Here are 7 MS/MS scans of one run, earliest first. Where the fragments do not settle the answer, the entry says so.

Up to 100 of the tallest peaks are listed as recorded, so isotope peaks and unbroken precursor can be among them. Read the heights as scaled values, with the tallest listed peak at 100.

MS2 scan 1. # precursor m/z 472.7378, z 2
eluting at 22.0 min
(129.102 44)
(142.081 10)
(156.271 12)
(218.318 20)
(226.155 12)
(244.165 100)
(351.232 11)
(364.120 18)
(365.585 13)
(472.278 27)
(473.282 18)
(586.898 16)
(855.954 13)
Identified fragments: 244.165 [y2 +PK]; 129.102 [y1-H2O]; 226.155 [y2-H2O]
Ranked matches: {"KQEDEAPK": 0.60, "none of these": 0.40}
Precursor neutral mass: 943.461 Da

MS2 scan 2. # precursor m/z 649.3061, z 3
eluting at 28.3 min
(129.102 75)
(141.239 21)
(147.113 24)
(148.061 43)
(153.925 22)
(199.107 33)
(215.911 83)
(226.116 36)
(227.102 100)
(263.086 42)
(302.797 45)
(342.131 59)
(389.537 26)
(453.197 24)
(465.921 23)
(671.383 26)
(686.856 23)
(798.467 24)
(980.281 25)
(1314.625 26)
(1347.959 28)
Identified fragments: -
Ranked matches: none found
Precursor neutral mass: 1944.896 Da

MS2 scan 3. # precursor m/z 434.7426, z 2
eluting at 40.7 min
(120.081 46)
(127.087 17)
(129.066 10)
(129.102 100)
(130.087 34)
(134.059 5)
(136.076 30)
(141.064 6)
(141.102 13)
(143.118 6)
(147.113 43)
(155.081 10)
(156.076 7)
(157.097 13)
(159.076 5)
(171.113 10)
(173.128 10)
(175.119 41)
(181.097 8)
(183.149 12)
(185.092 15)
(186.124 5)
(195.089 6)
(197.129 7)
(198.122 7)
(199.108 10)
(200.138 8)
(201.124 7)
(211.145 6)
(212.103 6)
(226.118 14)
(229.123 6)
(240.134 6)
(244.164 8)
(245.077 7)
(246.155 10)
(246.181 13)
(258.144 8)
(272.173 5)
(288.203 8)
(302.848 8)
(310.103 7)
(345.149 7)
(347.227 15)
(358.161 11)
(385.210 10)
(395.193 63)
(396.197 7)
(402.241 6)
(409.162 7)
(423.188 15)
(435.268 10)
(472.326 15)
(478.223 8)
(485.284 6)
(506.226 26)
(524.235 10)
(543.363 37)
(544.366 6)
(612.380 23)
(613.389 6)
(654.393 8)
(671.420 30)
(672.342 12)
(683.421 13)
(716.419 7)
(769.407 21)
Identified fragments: -
Ranked matches: none found
Precursor neutral mass: 867.471 Da

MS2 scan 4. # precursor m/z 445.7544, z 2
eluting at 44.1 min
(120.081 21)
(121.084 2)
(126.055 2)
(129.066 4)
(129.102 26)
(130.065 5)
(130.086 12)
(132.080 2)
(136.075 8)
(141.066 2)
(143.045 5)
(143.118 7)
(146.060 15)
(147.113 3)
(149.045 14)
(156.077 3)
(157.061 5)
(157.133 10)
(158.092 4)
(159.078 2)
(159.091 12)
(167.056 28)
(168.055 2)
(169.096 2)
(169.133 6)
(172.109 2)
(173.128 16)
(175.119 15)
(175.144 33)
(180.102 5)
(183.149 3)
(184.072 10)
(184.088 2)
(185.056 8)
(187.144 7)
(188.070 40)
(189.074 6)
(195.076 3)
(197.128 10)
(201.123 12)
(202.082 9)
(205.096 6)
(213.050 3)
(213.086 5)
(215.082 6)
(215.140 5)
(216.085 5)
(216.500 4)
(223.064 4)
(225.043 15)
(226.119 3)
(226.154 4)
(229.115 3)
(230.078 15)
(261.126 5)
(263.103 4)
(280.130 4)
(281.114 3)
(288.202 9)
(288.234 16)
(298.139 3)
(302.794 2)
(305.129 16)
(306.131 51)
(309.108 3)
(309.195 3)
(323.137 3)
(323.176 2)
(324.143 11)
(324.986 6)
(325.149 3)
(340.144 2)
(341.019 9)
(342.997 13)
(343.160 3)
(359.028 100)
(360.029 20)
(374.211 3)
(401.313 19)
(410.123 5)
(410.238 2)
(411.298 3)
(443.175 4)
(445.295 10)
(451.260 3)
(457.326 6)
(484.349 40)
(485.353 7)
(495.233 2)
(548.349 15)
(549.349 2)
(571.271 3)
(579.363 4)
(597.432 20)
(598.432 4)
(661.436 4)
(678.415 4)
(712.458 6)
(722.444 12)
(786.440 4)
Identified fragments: -
Ranked matches: no confident match
Precursor neutral mass: 889.494 Da

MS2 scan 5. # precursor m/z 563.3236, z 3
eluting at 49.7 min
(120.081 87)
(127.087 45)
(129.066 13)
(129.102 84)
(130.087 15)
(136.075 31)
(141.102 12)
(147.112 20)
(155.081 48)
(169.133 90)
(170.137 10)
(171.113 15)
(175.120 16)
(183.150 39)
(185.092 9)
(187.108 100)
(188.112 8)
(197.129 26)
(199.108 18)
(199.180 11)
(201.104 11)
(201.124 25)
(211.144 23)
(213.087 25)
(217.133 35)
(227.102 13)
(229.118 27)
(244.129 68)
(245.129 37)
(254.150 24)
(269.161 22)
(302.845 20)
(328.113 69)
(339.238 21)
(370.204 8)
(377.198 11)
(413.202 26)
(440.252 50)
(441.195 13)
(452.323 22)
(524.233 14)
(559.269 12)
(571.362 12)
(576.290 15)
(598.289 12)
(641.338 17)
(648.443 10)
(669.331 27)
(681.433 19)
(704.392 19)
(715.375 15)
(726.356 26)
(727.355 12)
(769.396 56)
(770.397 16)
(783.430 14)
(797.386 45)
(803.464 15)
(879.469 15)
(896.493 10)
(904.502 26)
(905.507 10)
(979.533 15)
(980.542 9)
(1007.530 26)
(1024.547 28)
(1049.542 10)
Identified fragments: -
Ranked matches: no reliable match
Precursor neutral mass: 1686.949 Da

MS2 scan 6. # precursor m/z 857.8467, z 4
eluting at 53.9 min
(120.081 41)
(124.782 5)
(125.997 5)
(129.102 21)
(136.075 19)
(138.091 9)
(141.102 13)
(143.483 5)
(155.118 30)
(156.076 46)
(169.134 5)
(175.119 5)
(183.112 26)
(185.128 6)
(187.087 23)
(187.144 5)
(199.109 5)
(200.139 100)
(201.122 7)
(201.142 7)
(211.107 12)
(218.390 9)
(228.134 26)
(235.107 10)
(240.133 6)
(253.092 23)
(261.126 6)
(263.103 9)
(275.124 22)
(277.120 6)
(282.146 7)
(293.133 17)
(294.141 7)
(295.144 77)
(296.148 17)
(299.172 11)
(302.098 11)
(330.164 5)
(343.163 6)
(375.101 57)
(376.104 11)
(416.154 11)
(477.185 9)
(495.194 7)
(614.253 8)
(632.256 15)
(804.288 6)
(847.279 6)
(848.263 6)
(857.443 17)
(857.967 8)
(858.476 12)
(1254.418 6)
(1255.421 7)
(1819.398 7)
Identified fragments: -
Ranked matches: none found
Precursor neutral mass: 3427.358 Da

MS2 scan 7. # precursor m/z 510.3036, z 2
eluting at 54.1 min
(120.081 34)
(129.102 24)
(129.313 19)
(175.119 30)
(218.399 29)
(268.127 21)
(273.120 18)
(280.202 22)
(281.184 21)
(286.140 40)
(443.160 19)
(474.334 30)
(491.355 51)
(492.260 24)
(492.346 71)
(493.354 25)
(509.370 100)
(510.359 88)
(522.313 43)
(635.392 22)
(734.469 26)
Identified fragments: 175.119 [y1 +R]; 522.313 [y4 +PHL]; 635.392 [y5 +L]; 734.469 [y6 +V]; 286.140 [b3 +[+42.0106]-GSV]; 268.127 [b3-H2O]
Ranked matches: {"[+42.0106]-GSVVLPHLR": 0.90}
Precursor neutral mass: 1018.593 Da

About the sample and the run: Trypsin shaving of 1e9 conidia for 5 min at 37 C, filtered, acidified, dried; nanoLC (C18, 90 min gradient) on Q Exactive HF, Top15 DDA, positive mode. Recorded for this sample: material: conidial surface peptides (trypsin shaving); medium: potato dextrose agar. The peptides result from digestion with trypsin. Spectra were acquired on Q Exactive HF.